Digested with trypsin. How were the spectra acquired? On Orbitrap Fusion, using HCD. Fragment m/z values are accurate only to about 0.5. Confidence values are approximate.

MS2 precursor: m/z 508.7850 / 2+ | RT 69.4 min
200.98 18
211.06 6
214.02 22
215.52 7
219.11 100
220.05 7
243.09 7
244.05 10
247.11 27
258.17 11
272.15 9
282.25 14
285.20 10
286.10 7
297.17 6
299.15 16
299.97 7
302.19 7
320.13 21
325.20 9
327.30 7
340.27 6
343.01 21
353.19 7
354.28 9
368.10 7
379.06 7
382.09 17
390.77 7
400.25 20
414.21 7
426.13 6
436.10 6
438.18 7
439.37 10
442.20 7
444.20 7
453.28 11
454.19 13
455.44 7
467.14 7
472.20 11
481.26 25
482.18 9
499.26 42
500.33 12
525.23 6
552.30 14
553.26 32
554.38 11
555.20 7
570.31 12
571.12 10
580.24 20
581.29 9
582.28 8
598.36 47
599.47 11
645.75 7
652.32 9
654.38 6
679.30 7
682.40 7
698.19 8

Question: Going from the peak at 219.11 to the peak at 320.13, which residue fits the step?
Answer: Peak-to-peak difference 101.02; matches threonine (T), residue mass 101.05.

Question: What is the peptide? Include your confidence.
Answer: VGGLGDVVTSL (almost certain, 99%)

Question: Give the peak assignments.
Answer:
214.02,b_3
219.11,y_2
299.15,a_4
302.19,y_3-18
320.13,y_3
327.30,b_4
481.26,b_6-18
482.18,b_6-18 isotope
499.26,b_6
500.33,b_6 isotope
570.31,a_7
580.24,b_7-18
581.29,b_7-18 isotope
598.36,b_7
599.47,b_7 isotope
679.30,b_8-18

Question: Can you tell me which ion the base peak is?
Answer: The signal at m/z 219.11 corresponds to y_2, namely the last 2 residues (SL), charge 1+.

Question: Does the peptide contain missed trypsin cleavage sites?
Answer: Zero missed sites.

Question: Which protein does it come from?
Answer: Starch synthase 3, chloroplastic/amyloplastic (SS3, F4IAG2), residues 609 to 619; it is shared, with other genes numbering 4.

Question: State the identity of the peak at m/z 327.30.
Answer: Peak m/z 327.30 -> b_4: the first 4 residues (VGGL), charge 1+.